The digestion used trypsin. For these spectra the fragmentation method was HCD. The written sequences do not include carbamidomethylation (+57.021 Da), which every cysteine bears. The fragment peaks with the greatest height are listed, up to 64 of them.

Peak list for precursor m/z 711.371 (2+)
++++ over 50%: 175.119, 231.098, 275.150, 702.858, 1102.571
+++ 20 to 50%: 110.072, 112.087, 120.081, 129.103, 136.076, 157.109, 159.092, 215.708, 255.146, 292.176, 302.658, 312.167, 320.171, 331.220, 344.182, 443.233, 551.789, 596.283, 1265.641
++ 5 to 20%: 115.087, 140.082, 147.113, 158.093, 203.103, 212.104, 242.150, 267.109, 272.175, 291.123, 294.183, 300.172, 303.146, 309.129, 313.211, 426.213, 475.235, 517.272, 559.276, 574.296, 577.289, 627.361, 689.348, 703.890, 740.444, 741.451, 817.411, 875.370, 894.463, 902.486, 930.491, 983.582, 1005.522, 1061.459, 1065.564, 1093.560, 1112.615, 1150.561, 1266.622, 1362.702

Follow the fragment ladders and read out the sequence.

Precursor (2+) at m/z 711.371: neutral mass 1420.727 Da.

The y series is read from the C-terminus and starts from water plus a proton (19.018):
y1 175.119: +156.101 = R
y2 272.175: +97.056 = P
y 1005.522: +733.347 = a gap, not read here
y 1102.571: +97.049 = P
y 1265.641: +163.070 = Y
Taking the last y ion from MH+ leaves 156.09 = R

The b ladder begins at 1.007 (a proton) and is read from the N-terminus:
b2 320.171: +319.164 = a gap that could be R + Y
b 817.411: +497.240 = a gap, not read here
b 930.491: +113.080 = L/I
b 1093.560: +163.069 = Y
MH+ less water exceeds the last b ion by 310.16, corresponding to a gap, not read here

The complement of y 1005.522 lies 400.19 from b 817.411: a gap, not read here
The complement of y 272.175 lies 57.01 from b 1093.560: G

These singly charged ions give only part of the sequence: RYP<400.19>LYGPR. Mass does not tell L from I, so L stands for either.

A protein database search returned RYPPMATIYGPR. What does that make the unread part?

- PMAT: calculated 400.178, observed 400.19
Its calculated mass is 1420.729 Da, and the precursor gives 1420.727.

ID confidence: almost certain, 99%
Annotated peaks: imm R-NH3 (112.09), imm Y (136.08), y1-H2O (157.11), y1-NH3 (158.09), y1 (175.12), y2-NH3 (255.15), y2 (272.18), a2 (292.18), b2-NH3 (303.15), y3-NH3 (312.17), b2 (320.17), y4-NH3 (475.24), y10++ (551.79), y6-NH3 (689.35), p-NH3++ (702.86), b7 (817.41), b8 (930.49), y9 (1005.52), a9 (1065.56), b9 (1093.56), y10 (1102.57), b10 (1150.56), y11 (1265.64)